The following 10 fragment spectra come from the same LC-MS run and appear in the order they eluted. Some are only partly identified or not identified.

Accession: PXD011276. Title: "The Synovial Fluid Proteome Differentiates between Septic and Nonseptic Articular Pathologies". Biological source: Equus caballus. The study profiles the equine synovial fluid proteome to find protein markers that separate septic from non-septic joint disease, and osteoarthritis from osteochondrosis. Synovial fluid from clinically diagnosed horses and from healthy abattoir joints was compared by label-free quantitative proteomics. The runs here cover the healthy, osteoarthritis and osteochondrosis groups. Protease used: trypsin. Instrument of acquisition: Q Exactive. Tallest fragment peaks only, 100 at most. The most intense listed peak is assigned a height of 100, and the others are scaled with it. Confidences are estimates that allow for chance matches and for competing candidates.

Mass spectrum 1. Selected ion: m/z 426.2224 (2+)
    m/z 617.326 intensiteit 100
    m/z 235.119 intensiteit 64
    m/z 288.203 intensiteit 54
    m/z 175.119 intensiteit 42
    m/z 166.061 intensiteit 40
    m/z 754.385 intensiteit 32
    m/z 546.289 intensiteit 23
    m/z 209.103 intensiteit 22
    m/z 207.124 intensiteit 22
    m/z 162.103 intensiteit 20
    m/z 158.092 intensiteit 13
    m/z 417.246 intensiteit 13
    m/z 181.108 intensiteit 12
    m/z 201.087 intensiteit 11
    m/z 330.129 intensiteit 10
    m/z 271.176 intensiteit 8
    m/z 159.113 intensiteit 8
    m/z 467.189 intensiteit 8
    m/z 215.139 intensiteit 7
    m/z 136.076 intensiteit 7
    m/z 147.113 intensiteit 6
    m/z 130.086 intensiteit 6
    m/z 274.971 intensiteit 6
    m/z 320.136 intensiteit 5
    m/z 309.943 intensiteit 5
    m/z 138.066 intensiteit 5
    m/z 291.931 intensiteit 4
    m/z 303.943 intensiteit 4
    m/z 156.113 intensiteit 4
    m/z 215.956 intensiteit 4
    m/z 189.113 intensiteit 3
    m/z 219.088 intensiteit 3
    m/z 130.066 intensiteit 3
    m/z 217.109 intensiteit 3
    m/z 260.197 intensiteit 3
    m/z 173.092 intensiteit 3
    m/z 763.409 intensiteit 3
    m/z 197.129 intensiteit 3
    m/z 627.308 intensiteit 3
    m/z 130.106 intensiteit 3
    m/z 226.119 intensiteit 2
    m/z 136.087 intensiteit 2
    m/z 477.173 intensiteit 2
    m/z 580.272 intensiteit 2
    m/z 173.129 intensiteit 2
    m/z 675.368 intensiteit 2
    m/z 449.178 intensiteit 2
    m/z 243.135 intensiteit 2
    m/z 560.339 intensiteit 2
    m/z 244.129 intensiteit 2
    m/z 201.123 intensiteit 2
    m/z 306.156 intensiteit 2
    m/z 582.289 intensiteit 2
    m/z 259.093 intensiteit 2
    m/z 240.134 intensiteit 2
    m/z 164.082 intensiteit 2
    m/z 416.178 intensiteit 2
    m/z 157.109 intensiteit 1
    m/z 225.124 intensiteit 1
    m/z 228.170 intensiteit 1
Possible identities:
1) PHAEELR (secure)
Mass error: +0.6 ppm; Peptide ends: one end was not made by the enzyme; Stretches of unproven order: none
Identified fragments:
157.109	y1-H2O+
158.092	y1-NH3+
173.092	AE-CO internal
175.119	y1+
181.108	HA-CO internal
201.087	AE internal
207.124	a2+
209.103	HA internal
215.139	EL-CO internal
217.109	b2-H2O+
225.124	EL-H2O internal
235.119	b2+
243.135	EL internal
259.093	EE internal
271.176	y2-NH3+
288.203	y2+
306.156	b3+
330.129	AEE internal
417.246	y3+
467.189	HAEE internal
546.289	y4+
617.326	y5+
754.385	y6+

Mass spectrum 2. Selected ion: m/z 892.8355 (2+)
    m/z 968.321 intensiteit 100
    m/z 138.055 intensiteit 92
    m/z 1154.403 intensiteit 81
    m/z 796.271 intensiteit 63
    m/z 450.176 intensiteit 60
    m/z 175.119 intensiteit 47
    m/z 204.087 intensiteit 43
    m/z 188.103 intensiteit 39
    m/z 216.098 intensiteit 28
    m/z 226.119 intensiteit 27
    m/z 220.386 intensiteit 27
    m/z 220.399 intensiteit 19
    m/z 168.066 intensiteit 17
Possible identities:
1) NTDGDKWGDAC(cam)DN(deam)C(cam)R (probable)
Mass error: +2.1 ppm; Stretches of unproven order: N1-T2, D3-K6, G8-D9, A10-D12, N13-C14
Identified fragments:
175.119	y1+
188.103	a2+
216.098	b2+
450.176	y3+
796.271	y6+
968.321	y8+
1154.403	y9+

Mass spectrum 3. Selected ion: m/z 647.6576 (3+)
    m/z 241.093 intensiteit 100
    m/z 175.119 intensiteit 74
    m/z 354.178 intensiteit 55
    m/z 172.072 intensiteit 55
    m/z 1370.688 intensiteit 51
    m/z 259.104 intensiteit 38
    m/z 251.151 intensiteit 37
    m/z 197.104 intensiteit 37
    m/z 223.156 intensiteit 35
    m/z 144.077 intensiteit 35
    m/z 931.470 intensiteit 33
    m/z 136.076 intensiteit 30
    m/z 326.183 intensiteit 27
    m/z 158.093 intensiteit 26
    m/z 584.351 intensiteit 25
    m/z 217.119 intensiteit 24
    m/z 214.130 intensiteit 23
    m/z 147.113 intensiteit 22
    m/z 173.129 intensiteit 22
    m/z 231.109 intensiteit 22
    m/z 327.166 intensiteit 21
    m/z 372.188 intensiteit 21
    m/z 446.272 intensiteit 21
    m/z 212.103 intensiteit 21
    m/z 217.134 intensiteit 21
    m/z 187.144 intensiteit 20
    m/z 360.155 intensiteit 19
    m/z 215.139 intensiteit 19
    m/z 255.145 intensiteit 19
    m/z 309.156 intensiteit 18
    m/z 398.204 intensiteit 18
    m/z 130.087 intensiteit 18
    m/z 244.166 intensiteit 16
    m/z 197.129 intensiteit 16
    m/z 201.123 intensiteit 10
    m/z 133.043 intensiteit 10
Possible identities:
1) (cam)-GGSLAQPADRPQMEALSR (uncertain)
Identified fragments:
144.077	a2+
158.093	y1-NH3+
172.072	b2+
173.129	SL-CO internal
175.119	y1+
201.123	SL internal
231.109	a3+
241.093	b3-H2O+
259.104	b3+
354.178	b4-H2O+
372.188	b4+
446.272	y4+
931.470	y8+
1370.688	y12+

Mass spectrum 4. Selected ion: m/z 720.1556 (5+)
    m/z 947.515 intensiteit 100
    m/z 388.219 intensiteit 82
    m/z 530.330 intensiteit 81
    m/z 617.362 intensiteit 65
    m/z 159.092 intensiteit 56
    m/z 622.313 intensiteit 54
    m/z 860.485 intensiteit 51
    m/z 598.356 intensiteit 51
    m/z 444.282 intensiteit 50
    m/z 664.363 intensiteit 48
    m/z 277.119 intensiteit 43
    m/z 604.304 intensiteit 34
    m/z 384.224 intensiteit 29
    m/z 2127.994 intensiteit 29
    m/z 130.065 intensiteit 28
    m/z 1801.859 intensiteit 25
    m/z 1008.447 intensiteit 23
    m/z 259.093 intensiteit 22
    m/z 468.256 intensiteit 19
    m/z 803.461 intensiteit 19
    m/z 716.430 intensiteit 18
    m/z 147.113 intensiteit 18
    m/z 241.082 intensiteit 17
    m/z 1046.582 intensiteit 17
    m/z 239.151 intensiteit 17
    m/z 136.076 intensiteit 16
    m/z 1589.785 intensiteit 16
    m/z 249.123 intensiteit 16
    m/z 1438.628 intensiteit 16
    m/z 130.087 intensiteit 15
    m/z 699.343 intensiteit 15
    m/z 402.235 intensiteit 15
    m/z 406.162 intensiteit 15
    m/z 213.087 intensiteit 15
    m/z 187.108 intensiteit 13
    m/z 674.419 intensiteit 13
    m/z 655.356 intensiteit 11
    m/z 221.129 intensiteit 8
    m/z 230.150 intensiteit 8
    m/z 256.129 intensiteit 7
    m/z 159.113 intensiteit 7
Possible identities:
1) VRPDSSGHGN(deam)TRPINPDWGTFEEVSGSVSPGTKK (favoured)
2) VRPDSSGHGNTRPIN(deam)PDWGTFEEVSGSVSPGTKK (outside chance)
These differ only in where the modification sits.
Identified fragments (first sequence):
130.087	y1-NH3+
147.113	y1+
159.092	imm(W)
159.113	VS-CO internal
187.108	VS internal
213.087	PD internal
221.129	TF-CO internal
230.150	TK internal
239.151	b2-NH3+
241.082	EE-H2O internal
249.123	TF internal
256.129	PGT internal
259.093	EE internal
277.119	FE internal
384.224	PGTK internal
402.235	y8++
406.162	FEE internal
468.256	b4+
530.330	y5+
617.362	y6+
699.343	b7+
716.430	y7+
803.461	y8+
860.485	y9+
947.515	y10+
1008.447	b10+
1046.582	y11+
1589.785	b15+
1801.859	b17+
2127.994	b20-H2O+

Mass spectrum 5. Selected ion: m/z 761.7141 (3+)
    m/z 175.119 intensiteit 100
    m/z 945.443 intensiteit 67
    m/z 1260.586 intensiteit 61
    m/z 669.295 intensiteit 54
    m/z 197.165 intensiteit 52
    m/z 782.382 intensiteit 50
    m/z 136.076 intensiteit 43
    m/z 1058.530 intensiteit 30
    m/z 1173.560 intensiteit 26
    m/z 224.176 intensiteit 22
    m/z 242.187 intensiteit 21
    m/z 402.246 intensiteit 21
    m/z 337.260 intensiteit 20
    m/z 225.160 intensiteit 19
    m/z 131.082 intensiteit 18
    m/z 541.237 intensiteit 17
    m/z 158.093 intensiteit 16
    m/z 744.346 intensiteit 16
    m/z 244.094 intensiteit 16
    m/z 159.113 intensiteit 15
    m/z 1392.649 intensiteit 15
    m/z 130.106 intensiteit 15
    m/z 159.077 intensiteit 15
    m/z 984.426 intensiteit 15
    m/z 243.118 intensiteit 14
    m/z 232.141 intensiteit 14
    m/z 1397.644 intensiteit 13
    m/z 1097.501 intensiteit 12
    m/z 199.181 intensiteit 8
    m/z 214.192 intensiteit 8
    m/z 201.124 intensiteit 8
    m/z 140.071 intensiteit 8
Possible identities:
1) KLISVDTEHSDIYLQN(-nh3)GPDR (favoured)
2) KLISVDTEHSDIYLQ(-nh3)NGPDR (outside chance)
These differ only in where the modification sits.
Identified fragments (first sequence):
136.076	imm(Y)
158.093	y1-NH3+
175.119	y1+
201.124	IS internal
214.192	a2+
224.176	b2-H2O+
225.160	b2-NH3+
242.187	b2+
337.260	b3-H2O+
541.237	y5+
669.295	y6+
782.382	y7+
945.443	y8+
1058.530	y9+
1173.560	y10+
1260.586	y11+
1397.644	y12+

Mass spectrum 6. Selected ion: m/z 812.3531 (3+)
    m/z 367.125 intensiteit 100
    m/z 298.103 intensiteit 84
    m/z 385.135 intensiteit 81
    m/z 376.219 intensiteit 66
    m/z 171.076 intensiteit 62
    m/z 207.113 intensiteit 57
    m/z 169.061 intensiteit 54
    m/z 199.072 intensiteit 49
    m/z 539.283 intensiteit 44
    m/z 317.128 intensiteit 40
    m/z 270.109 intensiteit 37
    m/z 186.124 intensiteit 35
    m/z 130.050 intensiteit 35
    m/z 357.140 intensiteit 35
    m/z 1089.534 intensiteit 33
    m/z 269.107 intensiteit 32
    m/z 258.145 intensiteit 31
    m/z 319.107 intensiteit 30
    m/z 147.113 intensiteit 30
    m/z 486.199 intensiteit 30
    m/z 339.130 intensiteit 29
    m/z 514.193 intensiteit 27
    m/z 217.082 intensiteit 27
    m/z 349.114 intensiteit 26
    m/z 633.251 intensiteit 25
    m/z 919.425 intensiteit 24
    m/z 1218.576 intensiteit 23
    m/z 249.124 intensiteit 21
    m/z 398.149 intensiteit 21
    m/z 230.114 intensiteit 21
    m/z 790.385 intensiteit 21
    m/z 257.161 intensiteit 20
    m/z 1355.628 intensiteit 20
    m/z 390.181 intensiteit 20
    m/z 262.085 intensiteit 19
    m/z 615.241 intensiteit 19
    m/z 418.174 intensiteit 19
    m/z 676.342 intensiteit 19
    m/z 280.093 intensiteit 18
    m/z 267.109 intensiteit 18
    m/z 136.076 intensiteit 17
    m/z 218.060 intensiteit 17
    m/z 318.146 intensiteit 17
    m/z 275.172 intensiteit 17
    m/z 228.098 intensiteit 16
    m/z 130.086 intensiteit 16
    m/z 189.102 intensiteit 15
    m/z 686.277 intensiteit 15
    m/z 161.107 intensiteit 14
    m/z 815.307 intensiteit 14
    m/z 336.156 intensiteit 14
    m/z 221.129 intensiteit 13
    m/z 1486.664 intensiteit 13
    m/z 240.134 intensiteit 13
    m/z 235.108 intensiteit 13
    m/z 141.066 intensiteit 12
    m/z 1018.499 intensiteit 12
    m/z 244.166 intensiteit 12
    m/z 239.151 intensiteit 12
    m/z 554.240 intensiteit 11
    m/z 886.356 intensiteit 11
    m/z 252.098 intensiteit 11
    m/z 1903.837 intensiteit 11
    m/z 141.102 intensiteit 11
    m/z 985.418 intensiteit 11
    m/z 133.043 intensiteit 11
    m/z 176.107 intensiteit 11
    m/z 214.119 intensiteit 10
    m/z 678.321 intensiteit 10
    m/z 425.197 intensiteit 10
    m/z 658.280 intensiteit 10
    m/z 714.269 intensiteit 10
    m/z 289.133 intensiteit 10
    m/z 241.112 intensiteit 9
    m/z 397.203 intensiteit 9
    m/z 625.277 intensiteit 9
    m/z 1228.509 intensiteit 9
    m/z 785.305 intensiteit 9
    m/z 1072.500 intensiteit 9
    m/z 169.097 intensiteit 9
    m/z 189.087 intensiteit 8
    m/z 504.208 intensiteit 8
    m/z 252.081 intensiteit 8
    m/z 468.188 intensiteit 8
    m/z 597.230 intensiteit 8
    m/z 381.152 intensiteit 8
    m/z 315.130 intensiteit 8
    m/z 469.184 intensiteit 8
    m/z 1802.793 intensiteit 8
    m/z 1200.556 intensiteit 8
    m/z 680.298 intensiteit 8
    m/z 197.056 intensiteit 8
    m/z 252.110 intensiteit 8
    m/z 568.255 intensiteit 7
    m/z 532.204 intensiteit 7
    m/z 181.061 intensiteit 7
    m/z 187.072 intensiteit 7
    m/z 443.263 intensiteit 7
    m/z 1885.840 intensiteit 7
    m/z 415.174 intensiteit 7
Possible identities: unassigned

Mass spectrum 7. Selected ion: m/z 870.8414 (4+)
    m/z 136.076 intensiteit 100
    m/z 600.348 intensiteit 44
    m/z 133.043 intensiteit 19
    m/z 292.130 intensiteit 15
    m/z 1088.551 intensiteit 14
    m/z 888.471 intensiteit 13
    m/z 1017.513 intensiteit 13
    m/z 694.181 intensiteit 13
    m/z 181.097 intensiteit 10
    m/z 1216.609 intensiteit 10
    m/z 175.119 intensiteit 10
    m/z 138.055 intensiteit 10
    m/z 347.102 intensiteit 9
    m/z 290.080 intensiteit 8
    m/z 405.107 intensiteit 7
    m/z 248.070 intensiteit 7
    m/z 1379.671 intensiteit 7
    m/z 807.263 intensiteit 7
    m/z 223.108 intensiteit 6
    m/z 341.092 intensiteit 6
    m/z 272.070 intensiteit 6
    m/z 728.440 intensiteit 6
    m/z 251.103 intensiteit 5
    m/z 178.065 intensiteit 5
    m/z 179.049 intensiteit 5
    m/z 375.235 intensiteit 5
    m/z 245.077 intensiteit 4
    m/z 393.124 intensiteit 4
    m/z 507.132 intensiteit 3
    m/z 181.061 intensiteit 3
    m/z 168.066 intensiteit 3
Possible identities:
1) C(cam)Q(deam)C(cam)DELC(cam)SYYQSC(cam)C(cam)ADYQAEC(cam)KPQVTR (probable)
Mass error: +2.1 ppm; Stretches of unproven order: C1-Q2, C3-E5, C7-D16, P23-Q24, V25-T26
Identified fragments:
133.043	a1+
136.076	imm(Y)
175.119	y1+
223.108	SY-CO internal
245.077	DE internal
248.070	C(cam)S internal
251.103	SY internal
272.070	b2-H2O+
290.080	b2+
292.130	YQ internal
347.102	C(cam)AD internal
375.235	y3+
405.107	Q(deam)C(cam)D internal
507.132	C(cam)C(cam)AD internal
600.348	y5+
694.181	b5+
728.440	y6+
807.263	b6+
888.471	y7+
1017.513	y8+
1088.551	y9+
1216.609	y10+
1379.671	y11+

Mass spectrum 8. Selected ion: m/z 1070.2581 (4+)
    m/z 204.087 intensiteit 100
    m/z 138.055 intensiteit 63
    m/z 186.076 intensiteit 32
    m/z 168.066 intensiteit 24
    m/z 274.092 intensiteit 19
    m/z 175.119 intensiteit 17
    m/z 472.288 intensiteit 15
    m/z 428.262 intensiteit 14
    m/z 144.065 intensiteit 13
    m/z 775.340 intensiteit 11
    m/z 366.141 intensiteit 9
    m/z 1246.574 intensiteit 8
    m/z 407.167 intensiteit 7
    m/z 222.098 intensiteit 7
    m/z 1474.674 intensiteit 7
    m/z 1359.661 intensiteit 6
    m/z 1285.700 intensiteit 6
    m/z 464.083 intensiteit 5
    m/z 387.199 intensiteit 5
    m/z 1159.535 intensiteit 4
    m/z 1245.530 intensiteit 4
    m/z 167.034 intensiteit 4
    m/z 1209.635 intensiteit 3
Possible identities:
1) REEC(cam)SIPVC(cam)GGHGVTAQLTPYSSSTKNLSPSLESC(cam)VPDR isolated at M+2 (outside chance)
2) REEC(cam)SIPVC(cam)GGHGVTAQLTPYSSSTKN(deam)LSPSLESC(cam)VPDR isolated at M+1 (outside chance)
The 1 Da shift has two readings: isotope or deamidation.
Identified fragments (first sequence):
175.119	y1+
387.199	y3+
775.340	b6+
1159.535	y10+
1245.530	b11+
1246.574	y11+
1359.661	y12+

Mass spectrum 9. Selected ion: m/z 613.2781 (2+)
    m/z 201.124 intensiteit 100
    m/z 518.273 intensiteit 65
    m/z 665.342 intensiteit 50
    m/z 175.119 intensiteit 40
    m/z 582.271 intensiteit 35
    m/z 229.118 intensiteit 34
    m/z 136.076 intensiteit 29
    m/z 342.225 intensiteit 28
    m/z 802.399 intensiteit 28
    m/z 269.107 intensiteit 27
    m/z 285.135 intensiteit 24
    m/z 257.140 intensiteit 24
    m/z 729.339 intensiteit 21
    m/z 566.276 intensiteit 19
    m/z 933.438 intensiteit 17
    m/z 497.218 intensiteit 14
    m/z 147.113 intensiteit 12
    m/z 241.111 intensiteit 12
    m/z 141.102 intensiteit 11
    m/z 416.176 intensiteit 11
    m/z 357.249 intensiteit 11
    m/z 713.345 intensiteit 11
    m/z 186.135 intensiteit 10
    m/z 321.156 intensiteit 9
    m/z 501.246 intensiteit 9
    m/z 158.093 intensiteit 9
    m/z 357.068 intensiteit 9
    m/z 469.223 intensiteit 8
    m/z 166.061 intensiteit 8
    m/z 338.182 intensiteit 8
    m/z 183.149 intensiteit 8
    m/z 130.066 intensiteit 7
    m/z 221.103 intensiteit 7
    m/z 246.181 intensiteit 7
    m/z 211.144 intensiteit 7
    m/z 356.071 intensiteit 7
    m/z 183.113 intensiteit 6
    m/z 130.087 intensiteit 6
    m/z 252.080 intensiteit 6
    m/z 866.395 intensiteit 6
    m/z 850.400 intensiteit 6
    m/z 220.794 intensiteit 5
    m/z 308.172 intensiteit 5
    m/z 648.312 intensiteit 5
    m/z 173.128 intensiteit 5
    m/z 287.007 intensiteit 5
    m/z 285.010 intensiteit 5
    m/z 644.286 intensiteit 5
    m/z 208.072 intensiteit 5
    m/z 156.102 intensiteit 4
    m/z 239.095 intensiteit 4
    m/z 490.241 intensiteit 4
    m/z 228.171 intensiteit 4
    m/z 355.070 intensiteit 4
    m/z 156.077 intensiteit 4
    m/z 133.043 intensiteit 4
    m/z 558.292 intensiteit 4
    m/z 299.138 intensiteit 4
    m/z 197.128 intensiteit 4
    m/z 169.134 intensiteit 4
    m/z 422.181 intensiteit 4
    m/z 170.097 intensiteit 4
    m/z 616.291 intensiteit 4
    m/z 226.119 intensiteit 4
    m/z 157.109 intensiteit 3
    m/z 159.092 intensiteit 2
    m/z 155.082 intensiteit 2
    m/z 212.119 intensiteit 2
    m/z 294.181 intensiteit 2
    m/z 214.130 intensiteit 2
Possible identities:
1) N(deam)IMHFP(ox)MYR (favoured)
2) N(deam)IMHFPM(ox)YR (outside chance)
These differ only in where the modification sits.
Identified fragments (first sequence):
136.076	imm(Y)
157.109	y1-H2O+
158.093	y1-NH3+
175.119	y1+
201.124	a2+
229.118	b2+
321.156	y2-NH3+
338.182	y2+
416.176	MHF internal
469.223	y3+
497.218	b4+
582.271	y4+
616.291	a5+
644.286	b5+
729.339	y5+
866.395	y6+

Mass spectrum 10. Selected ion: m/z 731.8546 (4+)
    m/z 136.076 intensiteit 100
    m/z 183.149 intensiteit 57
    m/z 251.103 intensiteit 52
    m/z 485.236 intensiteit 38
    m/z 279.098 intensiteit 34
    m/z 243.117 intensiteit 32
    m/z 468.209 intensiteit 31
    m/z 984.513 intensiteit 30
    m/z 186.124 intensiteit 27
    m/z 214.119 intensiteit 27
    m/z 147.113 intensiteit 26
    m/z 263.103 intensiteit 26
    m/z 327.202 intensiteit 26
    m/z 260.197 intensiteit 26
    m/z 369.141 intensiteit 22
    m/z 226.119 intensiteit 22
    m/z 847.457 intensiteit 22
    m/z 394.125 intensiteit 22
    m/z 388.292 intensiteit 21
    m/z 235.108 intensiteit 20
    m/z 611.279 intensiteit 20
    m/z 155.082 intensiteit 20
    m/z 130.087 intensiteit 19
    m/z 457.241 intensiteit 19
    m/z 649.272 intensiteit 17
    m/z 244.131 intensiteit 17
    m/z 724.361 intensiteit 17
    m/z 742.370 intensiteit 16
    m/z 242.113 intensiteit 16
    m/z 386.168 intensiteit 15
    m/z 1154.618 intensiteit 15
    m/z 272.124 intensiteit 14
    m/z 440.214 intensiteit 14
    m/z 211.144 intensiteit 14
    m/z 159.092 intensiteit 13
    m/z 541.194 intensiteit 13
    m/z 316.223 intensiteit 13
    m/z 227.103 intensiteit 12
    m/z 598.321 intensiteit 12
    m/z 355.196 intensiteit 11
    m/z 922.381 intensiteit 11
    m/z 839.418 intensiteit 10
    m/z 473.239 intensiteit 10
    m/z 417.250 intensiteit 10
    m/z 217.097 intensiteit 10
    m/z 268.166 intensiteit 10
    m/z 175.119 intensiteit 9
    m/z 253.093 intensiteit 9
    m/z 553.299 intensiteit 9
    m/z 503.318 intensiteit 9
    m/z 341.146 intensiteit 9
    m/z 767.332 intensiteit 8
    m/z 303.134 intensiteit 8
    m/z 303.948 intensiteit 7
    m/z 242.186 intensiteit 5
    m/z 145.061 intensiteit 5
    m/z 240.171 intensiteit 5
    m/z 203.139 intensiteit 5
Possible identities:
1) N(deam)GVNVISGPIFDYDYDGLHDTQDKIK (secure)
Mass error: +0.6 ppm; Stretches of unproven order: N1-V3, S7-G8, I10-D16, G17-L18, D20-Q22
Identified fragments:
130.087	y1-NH3+
136.076	imm(Y)
145.061	a2+
147.113	y1+
155.082	GP internal
183.149	PI-CO internal
186.124	VN-CO internal
211.144	PI internal
214.119	VN internal
235.108	FD-CO internal
242.113	SGP internal
242.186	y2-H2O+
244.131	a3+
251.103	DY-CO internal
253.093	HD internal
260.197	y2+
263.103	FD internal
268.166	GPI internal
272.124	b3+
279.098	DY internal
327.202	NVI internal
355.196	ISGP internal
369.141	b4-NH3+
386.168	b4+
388.292	y3+
394.125	DYD internal
457.241	a5+
468.209	b5-NH3+
473.239	PIFD internal
485.236	b5+
503.318	y4+
541.194	FDYD internal
598.321	b6+
724.361	b8-H2O+
742.370	b8+
839.418	b9+
847.457	y7+
984.513	y8+
1154.618	y10+